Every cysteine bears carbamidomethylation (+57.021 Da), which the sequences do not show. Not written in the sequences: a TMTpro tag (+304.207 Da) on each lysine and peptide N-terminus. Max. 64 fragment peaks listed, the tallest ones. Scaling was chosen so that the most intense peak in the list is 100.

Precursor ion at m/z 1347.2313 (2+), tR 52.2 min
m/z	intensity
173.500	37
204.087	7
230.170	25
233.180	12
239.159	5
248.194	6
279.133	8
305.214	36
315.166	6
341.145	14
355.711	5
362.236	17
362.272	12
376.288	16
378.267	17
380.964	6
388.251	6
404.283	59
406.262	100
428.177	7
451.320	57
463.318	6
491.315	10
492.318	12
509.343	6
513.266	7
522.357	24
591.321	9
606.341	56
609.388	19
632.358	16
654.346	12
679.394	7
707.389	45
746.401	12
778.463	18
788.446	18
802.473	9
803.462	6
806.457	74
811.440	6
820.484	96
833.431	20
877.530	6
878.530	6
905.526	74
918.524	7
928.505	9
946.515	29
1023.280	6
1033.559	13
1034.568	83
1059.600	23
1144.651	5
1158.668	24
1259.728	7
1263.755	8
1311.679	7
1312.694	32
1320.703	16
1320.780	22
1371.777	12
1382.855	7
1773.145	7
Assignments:
whole tag: 305.214
internal-NSL: 315.166
internal-PEN: 341.145
a1: 378.267
b1: 406.262
internal-PENS: 428.177
y1: 451.320
y2: 522.357
y3: 609.388
b3: 632.358
internal-PENSLI: 654.346
b4: 746.401
y5-H2O: 802.473
y5-NH3: 803.462
y5: 820.484
b5: 833.431
a6: 918.524
b6-H2O: 928.505
b6: 946.515
b7: 1059.600
b8: 1158.668
b9: 1259.728
y10: 1320.703
Peptide call: TPENSLIVTNPSSTQPNSAK (near certain, 99%)
Modified residues: only the fixed ones; Molecular formula: C103[13C]14H195N27[15N]4O40; Precursor error: -1.8 ppm; Matched intensity: 42%; Cleavages seen: 13 of 19; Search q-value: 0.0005; Organism: Rattus norvegicus; Order not shown by the fragments: P2-E3, P11-Q15, P16-N17

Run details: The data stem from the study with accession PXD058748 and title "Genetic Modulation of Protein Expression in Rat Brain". The biological material was derived from Rattus norvegicus. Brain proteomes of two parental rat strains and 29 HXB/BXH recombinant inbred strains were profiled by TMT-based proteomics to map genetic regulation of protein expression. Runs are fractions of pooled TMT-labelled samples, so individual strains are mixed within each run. Sample details: material: whole brain. Protease used: trypsin. Acquisition details: instrument Orbitrap Fusion, fragmentation HCD.